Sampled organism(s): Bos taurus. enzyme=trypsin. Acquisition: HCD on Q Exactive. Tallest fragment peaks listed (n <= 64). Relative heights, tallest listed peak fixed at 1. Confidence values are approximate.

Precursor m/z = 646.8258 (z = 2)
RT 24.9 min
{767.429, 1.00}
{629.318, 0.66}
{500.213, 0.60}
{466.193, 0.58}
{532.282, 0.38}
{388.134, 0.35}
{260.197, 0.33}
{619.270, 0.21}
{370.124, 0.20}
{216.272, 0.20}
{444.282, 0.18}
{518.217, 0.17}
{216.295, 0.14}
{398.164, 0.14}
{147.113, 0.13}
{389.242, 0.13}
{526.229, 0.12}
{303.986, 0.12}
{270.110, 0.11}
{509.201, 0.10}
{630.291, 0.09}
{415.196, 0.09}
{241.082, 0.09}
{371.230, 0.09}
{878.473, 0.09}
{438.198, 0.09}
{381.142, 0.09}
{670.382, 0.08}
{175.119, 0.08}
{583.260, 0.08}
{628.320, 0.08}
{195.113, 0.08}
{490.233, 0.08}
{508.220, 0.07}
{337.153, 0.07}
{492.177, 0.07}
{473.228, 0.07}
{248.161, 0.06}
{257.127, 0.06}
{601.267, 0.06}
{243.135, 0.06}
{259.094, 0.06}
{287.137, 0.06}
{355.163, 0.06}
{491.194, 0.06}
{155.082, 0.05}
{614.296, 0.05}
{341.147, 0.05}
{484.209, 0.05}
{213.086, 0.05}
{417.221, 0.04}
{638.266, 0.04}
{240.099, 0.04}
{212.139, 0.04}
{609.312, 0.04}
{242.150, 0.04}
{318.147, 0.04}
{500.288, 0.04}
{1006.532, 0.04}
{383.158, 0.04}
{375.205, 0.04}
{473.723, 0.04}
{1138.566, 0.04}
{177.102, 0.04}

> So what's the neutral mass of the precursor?
The value is 1291.637 Da, the product of (m/z − 1.00728) and 2.

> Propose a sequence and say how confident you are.
GPDQQPPEPVTK
Est. probability: 99%

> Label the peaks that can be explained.
ion	m/z
y1	147.113
y2	248.161
y4	444.282
y6	670.382
y7	767.429
y10	1138.566
b2	155.082
b3	270.110
b4	398.164
b5	526.229
y8-NH3	878.473
y9-NH3	1006.532
y11-H2O++	609.312
b4-NH3	381.142
b5-H2O	508.220
b5-NH3	509.201
internal PDQ	341.147

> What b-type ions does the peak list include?
b2, b3, b4 and b5.

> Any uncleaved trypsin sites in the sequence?
No.

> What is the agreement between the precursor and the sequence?
Expected m/z 646.8277; deviation -2.9 ppm.

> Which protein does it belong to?
Cell growth-regulating nucleolar protein (LYAR, A0AAA9RX06), residues 149 to 160.